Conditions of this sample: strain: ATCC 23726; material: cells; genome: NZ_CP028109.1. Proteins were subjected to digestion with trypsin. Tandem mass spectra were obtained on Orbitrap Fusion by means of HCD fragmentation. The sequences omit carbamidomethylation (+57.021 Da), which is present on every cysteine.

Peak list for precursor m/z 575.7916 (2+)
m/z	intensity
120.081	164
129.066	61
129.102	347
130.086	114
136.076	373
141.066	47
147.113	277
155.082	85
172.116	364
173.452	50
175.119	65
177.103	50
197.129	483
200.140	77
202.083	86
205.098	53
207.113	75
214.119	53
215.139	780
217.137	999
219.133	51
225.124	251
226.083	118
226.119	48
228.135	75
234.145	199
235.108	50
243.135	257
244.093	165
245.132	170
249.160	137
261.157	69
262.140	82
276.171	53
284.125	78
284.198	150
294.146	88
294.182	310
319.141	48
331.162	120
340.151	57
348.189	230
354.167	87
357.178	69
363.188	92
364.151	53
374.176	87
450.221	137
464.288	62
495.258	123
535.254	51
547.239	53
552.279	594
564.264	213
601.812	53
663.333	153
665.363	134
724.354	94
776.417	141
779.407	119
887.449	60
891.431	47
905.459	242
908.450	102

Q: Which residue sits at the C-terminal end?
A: Lysine, K.

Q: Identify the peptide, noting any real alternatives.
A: ELENIGFNSK
Chance of being right: 99%

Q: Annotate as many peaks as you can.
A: 147.11 (y1), 234.15 (y2), 348.19 (y3), 495.26 (y4), 552.28 (y5), 665.36 (y6), 779.41 (y7), 908.45 (y8), 243.14 (b2), 129.10 (y1-H2O), 130.09 (y1-NH3), 331.16 (y3-NH3), 535.25 (y5-NH3), 891.43 (y8-NH3), 225.12 (b2-H2O), 354.17 (b3-H2O), 215.14 (a2), 319.14 (int. GFN), 357.18 (int. LEN), 120.08 (Imm-F)

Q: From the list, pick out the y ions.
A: y1, y2, y3, y4, y5, y6, y7 and y8.

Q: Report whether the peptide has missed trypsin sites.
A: Zero.

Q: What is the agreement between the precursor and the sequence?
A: The m/z calculates to 575.7906, so the error is +1.8 ppm.

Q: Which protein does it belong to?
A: site-specific DNA-methyltransferase (adenine-specific) (hsdM, D5RDS5), residues 529 to 538.